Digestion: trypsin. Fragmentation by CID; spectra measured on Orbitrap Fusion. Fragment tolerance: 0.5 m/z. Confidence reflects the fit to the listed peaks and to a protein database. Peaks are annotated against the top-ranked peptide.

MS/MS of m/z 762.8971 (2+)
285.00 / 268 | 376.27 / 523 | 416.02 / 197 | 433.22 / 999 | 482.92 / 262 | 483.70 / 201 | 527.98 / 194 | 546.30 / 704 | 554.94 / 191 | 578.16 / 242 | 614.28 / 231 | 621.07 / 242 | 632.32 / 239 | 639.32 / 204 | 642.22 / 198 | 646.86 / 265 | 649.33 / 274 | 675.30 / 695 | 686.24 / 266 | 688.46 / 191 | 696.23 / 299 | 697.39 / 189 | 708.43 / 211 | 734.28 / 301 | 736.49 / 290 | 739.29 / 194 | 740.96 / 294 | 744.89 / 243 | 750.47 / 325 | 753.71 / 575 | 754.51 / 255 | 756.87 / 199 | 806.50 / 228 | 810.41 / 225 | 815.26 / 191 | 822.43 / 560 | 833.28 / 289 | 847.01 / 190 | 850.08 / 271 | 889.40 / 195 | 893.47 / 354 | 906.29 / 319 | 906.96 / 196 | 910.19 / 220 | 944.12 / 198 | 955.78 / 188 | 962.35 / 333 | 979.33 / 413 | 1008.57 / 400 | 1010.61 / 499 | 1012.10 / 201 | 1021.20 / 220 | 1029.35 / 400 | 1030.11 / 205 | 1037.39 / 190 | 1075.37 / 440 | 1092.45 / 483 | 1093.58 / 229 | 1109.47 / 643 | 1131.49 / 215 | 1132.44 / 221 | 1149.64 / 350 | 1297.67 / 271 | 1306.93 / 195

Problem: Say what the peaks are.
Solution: y2+ (433.22), y3+ (546.30), y4+ (675.30), y8+ (1109.47), precursor-H2O++ (753.71), y5+ (822.43), y1+ (376.27), b10+ (1092.45), b10-NH3+ (1075.37), b9+ (979.33), y7+ (1008.57), y6+ (893.47), b9-NH3+ (962.35), b8-NH3+ (833.28), y10++ (649.33), y10+ (1297.67), b3+ (285.00), b7-NH3+ (686.24), b6+ (632.32), b6-H2O+ (614.28), b10+ iso1 (1093.58), b11-NH3+ (1132.44), b11-H2O+ (1131.49), b4+ (416.02)

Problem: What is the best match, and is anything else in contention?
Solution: {"NLGMTDAFELGK(tmt)": "confident, 99%"}

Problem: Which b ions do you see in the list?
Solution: b3, b4, b6, b9 and b10.